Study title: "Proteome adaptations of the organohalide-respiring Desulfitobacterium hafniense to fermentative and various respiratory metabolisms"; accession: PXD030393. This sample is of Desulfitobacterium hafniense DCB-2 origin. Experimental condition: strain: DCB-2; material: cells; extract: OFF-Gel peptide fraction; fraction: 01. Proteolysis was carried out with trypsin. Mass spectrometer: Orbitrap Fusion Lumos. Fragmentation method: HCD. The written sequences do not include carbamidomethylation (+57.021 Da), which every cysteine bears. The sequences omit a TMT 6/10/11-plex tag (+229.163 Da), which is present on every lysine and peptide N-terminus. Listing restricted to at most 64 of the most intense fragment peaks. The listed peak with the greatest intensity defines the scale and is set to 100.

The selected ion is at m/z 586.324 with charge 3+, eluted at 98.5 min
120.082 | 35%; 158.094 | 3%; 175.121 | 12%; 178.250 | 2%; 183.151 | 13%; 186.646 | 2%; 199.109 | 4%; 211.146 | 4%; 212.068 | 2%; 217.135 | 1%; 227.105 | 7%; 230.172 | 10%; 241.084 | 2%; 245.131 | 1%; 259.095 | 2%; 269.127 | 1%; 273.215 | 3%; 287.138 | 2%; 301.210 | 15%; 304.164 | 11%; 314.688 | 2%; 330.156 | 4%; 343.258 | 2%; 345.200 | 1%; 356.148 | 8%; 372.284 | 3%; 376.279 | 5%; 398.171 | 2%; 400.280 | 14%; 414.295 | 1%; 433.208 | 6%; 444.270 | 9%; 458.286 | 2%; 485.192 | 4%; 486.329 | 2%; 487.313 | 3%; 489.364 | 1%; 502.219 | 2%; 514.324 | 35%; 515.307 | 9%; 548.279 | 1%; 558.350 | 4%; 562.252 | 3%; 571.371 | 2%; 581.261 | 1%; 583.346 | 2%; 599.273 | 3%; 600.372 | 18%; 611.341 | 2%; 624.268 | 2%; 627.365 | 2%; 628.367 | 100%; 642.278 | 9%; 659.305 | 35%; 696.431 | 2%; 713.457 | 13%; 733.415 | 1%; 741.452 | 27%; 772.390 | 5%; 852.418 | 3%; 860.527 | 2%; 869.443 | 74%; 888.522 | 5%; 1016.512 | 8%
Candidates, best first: {"AVNNLFPLPEEER": 0.99}
Modifications: only the fixed ones
Formula: C76[13C]4H126N19[15N]O24
Calculated mass: 1755.9358 Da
Backbone bonds with an ion: 12 of 12
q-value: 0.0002
Protein match: DNA topoisomerase (ATP-hydrolyzing) (Dhaf_2677, B8FW91)
Observed mass: 1755.950 Da
Assignments:
- 120.082: Imm-F
- 158.094: y1-NH3
- 175.121: y1
- 183.151: int. PL-CO
- 199.109: int. PE-CO
- 211.146: int. PL
- 217.135: int. FP-CO
- 227.105: int. PE
- 230.172: cleaved tag
- 241.084: int. EE-H2O
- 245.131: int. FP
- 259.095: int. EE
- 273.215: a1
- 287.138: y2-NH3
- 301.210: b1
- 304.164: y2
- 330.156: y5^2
- 356.148: int. PEE
- 372.284: a2
- 400.280: b2
- 433.208: y3
- 485.192: int. PEEE
- 486.329: a3
- 514.324: b3
- 562.252: y4
- 600.372: a4
- 611.341: b4-NH3
- 628.367: b4
- 642.278: y5-NH3
- 659.305: y5
- 713.457: a5
- 741.452: b5
- 772.390: y6
- 852.418: y7-NH3
- 860.527: a6
- 869.443: y7
- 888.522: b6
- 1016.512: y8